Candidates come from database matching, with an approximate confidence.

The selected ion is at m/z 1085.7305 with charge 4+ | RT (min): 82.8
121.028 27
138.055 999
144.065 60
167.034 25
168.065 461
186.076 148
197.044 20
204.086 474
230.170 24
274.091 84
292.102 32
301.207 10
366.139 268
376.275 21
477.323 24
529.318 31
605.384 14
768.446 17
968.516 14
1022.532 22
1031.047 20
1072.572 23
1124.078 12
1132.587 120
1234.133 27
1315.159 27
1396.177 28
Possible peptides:
1. [+229.1629]-ALDN[+2278.8092]SSLYAEYQTK[+229.1629] [90%]
PTMs: a TMT 6/10/11-plex tag on the N-terminus, an N-glycan of composition HexNAc5Hex6NeuAc1 on N4 and a TMT 6/10/11-plex tag on K14 | Formula: C173[13C]8H289N25[15N]2O93 | Calculated mass: 4338.8924 Da | Intensity explained: 96% | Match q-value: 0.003 | Measured neutral mass: 4338.893 Da | Order taken from the database: L2-D3, N4-Y8, A9-E10
Peak annotations:
138.06 HexNAc fragment oxonium
144.07 HexNAc fragment oxonium
168.07 HexNAc-2H2O oxonium
186.08 HexNAc-H2O oxonium
204.09 HexNAc oxonium
230.17 cleaved tag
274.09 NeuAc-H2O oxonium
292.10 NeuAc oxonium
301.21 b1
366.14 HexHexNAc oxonium
376.28 y1
477.32 y2
529.32 b3
605.38 y3
768.45 y4
968.52 y6
1031.05 Y0++
1132.59 Y1++
1234.13 Y2++
1315.16 Y3++
1396.18 Y4++

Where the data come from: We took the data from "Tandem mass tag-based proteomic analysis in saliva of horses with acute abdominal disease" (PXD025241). Sample species: Equus caballus. The sample: material: saliva; mixed conditions: acute abdominal disease and healthy horses with pooled internal standard. Digestion: trypsin. The mass spectrometer used for acquisition was Q Exactive Plus.